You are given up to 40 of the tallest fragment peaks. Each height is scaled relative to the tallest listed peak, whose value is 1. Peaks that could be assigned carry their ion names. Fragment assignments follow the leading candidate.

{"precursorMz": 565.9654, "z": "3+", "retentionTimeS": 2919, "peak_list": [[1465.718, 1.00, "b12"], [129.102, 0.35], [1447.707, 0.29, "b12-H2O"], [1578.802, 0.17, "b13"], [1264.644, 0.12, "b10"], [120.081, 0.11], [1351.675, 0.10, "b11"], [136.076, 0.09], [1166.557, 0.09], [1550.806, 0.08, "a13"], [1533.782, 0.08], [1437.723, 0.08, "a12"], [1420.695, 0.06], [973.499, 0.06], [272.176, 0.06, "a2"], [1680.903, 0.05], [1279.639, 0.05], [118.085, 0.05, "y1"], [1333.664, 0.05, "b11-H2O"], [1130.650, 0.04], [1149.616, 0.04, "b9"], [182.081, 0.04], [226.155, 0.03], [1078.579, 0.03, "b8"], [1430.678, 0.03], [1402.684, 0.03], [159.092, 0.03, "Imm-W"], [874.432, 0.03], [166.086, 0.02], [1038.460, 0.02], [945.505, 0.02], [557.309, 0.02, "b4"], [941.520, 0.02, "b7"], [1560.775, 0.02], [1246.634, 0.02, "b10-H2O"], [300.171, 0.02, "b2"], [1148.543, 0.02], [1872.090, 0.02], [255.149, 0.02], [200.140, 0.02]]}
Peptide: WLKELRDHADSNIV (99%)
PTMs: none
Monoisotopic mass: 1694.8740 Da
Precursor error: +0.2 ppm
Backbone bonds with an ion: 9 of 13
Measured neutral mass: 1694.874 Da
Residues whose order the peaks leave open: W1-L2, K3-E4, L5-D7

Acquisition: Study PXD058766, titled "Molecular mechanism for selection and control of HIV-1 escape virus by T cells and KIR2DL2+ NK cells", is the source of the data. The study covers Homo sapiens and Human immunodeficiency virus 1. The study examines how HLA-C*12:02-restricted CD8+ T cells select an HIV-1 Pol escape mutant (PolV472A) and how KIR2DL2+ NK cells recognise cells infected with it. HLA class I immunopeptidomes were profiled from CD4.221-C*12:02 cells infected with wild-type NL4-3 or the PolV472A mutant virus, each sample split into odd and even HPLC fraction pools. The experiment did not involve protease digestion of the sample. Source instrument: Q Exactive HF.